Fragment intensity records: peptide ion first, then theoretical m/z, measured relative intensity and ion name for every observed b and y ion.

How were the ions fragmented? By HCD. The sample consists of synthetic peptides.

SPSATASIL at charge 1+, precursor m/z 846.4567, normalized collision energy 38
185.09 999 b2
245.19 78 y2
272.12 588 b3
343.16 389 b4
444.21 389 b5
515.25 222 b6
602.28 100 b7

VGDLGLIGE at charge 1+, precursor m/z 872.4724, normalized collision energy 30
148.06 30 y1
157.10 20 b2
205.08 70 y2
272.12 350 b3
318.17 150 y3
385.21 200 b4
431.25 40 y4
442.23 539 b5
488.27 50 y5
555.31 999 b6
601.36 20 y6
668.40 220 b7
725.42 40 b8

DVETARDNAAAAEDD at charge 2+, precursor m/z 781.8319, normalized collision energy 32
134.04 500 y1
215.10 330 b2
249.07 929 y2
344.15 100 b3
378.11 210 y3
445.19 40 b4
449.15 180 y4
451.20 110 b8 2+
486.72 619 b9 2+
520.19 110 y5
522.24 410 b10 2+
557.76 200 b11 2+
591.23 40 y6
593.28 40 b12 2+
672.33 100 b6
787.36 70 b7
901.40 200 b8
972.44 500 b9
1043.48 919 b10
1047.43 70 y10
1114.51 999 b11
1118.47 70 y11
1185.55 619 b12
1219.52 110 y12
1314.59 230 b13
1348.56 70 y13

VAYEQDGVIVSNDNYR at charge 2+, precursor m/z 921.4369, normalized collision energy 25
171.11 50 b2
175.12 40 y1
334.18 110 b3
338.18 30 y2
452.23 70 y3
463.22 130 b4
567.25 70 y4
591.28 110 b5
681.30 130 y5
690.33 60 y12 2+
706.30 150 b6
754.85 40 y13 2+
763.33 150 b7
768.33 949 y6
836.38 130 y14 2+
862.39 320 b8
867.40 809 y7
871.90 20 y15 2+
975.48 220 b9
980.48 999 y8
1074.55 130 b10
1079.55 90 y9
1136.57 320 y10
1161.58 10 b11
1251.60 310 y11
1379.66 180 y12
1508.70 80 y13
1671.76 20 y14

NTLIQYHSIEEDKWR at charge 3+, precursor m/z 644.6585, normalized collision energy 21
216.10 363 b2
329.18 182 b3
442.27 91 b4
600.29 45 y9 2+
681.83 136 y10 2+
745.85 500 y11 2+
802.40 999 y12 2+
858.94 999 y13 2+
909.46 45 y14 2+